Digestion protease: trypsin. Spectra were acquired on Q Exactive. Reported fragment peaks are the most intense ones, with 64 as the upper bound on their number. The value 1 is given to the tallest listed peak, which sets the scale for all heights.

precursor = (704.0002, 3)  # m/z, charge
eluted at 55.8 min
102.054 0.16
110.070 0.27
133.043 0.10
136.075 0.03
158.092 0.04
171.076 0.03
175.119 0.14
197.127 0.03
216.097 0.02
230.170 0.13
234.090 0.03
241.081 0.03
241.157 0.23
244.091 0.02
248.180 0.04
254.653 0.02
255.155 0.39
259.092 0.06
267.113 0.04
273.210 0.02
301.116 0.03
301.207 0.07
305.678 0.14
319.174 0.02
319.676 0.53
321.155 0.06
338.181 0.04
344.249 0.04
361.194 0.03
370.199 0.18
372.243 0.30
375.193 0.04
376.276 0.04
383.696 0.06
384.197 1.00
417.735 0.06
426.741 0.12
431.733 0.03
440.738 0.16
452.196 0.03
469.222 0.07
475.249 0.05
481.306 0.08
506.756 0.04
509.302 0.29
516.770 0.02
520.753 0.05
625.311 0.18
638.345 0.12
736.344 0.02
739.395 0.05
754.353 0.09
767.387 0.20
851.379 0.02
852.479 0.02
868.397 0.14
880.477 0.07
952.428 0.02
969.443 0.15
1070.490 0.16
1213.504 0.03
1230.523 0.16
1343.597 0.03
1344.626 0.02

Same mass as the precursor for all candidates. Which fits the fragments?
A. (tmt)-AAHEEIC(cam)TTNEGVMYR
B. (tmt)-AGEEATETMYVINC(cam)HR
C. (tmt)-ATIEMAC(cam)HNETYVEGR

A. A count of matched b and y ions gives 21 for A, 2 for B and 2 for C.

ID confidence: almost certain
Fragment assignments:
- 102.05: immonium E
- 110.07: immonium H
- 133.04: immonium C(cam)
- 136.08: immonium Y
- 158.09: y1-NH3
- 175.12: y1
- 216.10: int. TN
- 230.17: whole tag
- 241.08: int. EE-H2O
- 244.09: int. NE
- 255.16: b3++
- 259.09: int. EE
- 273.21: a1
- 301.12: int. NEG
- 301.21: b1
- 319.68: b4++
- 321.16: y2-NH3
- 338.18: y2
- 344.25: a2
- 372.24: b2
- 375.19: b5-H2O++
- 384.20: b5++
- 431.73: b6-H2O++
- 440.74: b6++
- 452.20: y3-NH3
- 469.22: y3
- 481.31: a3
- 509.30: b3
- 520.75: b7++
- 625.31: y5
- 638.35: b4
- 736.34: y6-H2O
- 739.40: a5
- 754.35: y6
- 767.39: b5
- 852.48: a6
- 868.40: y7
- 880.48: b6
- 969.44: y8
- 1070.49: y9
- 1213.50: y10-NH3
- 1230.52: y10
- 1343.60: y11